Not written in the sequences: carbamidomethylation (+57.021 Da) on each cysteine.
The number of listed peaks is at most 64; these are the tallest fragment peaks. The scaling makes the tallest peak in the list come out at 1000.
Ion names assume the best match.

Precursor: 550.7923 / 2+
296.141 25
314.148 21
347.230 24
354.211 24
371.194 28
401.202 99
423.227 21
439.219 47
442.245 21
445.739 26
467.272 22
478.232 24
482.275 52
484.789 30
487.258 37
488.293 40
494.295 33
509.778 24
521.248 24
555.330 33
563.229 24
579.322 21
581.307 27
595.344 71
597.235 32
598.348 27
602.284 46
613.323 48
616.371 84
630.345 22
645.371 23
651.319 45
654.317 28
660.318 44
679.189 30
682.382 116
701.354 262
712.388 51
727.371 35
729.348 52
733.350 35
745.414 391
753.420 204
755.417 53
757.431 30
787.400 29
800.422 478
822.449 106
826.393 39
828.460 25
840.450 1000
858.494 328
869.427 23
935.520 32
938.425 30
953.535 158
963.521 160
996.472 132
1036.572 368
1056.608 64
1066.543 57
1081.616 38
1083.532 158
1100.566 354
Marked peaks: 347.230 (y(3)); 494.295 (y(4)); 595.344 (y(5)); 682.382 (y(6)); 753.420 (y(7)); 822.449 (y(8)-H2O); 840.450 (y(8)); 935.520 (y(9)-H2O); 953.535 (y(9)); 1100.566 (precursor)
Proposed sequence: M(ox)LSASTFSLK
How sure: high, 99%
Molecular formula: C48H81N11O16S; Calculated mass: 1099.5583 Da; Precursor mass error: +10.6 ppm; Cleavages seen: 7 of 9; Precursor neutral mass: 1099.570 Da
Likely co-fragmented peptide: NWVVYYEK (2+, m/z 550.78): 439.219 (y(3)); 602.284 (y(4)); 701.354 (y(5)); 800.422 (y(6))

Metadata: Sample: Phytophthora nicotianae. Peptides were produced with trypsin as the protease. The peptides were measured on timsTOF Pro.